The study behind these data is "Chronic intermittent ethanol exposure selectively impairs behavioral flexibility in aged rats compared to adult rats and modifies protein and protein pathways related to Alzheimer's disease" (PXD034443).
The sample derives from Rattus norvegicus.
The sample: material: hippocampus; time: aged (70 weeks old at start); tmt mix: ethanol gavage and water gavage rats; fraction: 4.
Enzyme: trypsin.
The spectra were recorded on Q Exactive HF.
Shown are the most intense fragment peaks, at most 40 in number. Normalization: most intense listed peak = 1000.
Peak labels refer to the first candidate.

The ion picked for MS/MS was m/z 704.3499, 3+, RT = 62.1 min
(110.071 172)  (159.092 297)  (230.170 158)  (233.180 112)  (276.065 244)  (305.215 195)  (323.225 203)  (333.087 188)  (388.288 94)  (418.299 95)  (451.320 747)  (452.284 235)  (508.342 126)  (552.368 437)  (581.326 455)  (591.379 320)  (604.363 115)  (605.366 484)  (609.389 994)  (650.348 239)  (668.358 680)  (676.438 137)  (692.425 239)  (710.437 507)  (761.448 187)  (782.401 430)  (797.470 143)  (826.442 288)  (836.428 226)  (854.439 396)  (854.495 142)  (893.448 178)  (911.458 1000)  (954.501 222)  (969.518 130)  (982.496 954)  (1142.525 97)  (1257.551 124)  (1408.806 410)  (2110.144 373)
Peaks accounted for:
451.32  y(1) +K(tmtpro)
552.37  y(2) +T
609.39  y(3) +G
710.44  y(4) +T
797.47  y(5) +S
854.50  y(6) +G
969.52  y(7) +D
452.28  b(1) +(tmtpro)-F
581.33  b(2) +E
668.36  b(3) +S
854.44  b(4) +W
911.46  b(5) +G
982.50  b(6) +A
1142.53  b(7) +C(cam)
1257.55  b(8) +D
591.38  y(3)-H2O
692.43  y(4)-H2O
650.35  b(3)-H2O
836.43  b(4)-H2O
893.45  b(5)-H2O
826.44  a(4)
954.50  a(6)
276.07  int(C(cam)D)
333.09  int(C(cam)DG)
159.09  W immonium
305.22  tag ion
Best match: (tmtpro)-FESWGAC(cam)DGSTGTK(tmtpro)
Certainty: 99%
Monoisotopic mass: 2110.0287 Da | Precursor error: -0.4 ppm | Intensity explained: 76% | Bonds covered: 13 of 13 | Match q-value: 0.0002 | Protein's organism: Rattus norvegicus | Neutral mass: 2110.028 Da | Order not shown by the fragments: none